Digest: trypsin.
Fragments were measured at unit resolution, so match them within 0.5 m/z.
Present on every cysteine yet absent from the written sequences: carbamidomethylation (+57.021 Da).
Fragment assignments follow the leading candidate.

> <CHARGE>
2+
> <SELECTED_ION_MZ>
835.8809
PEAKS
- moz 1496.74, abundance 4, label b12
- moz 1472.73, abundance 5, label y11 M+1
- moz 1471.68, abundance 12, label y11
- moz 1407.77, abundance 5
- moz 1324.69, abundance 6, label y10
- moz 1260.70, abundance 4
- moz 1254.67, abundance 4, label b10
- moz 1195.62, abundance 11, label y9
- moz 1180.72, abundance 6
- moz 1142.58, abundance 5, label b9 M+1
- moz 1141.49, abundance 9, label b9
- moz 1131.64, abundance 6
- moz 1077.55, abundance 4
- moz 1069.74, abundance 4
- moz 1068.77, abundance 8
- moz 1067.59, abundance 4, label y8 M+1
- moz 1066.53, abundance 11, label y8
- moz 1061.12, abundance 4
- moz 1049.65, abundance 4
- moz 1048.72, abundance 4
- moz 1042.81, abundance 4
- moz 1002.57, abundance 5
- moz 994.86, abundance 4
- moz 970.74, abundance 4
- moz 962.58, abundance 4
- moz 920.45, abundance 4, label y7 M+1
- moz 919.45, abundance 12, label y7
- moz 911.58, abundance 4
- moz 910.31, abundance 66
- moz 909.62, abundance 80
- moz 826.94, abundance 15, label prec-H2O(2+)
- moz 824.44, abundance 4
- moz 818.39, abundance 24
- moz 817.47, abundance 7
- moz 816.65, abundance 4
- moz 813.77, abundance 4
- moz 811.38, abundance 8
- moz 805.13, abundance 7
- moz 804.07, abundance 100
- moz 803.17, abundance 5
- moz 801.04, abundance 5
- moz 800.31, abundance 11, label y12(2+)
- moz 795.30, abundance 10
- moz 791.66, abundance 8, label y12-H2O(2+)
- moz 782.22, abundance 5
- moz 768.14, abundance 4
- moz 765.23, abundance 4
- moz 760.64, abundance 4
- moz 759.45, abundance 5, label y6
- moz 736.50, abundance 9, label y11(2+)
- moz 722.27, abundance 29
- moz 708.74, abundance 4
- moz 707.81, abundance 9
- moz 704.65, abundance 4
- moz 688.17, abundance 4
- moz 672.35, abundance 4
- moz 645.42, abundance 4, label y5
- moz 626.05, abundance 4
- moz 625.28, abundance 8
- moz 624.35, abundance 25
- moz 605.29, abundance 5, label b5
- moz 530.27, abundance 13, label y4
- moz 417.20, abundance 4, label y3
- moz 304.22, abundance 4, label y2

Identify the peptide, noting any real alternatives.
AKFEEM(ox)CNDLLER
Confidence: firm, 99%
Close rivals: n/a

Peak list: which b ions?
b5, b9, b10 and b12.

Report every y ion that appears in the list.
y2, y3, y4, y5, y6, y7, y8, y9, y10, y11 and y12.

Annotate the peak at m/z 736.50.
You are looking at y11(2+) at m/z 736.50, which corresponds to the last 11 residues (FEEMCNDLLER), charge 2+.

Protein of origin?
Uncharacterized protein (CHLRE_06g250100v5, A8HYV3), residues 336 to 348 (not unique: other genes encoding it, 1).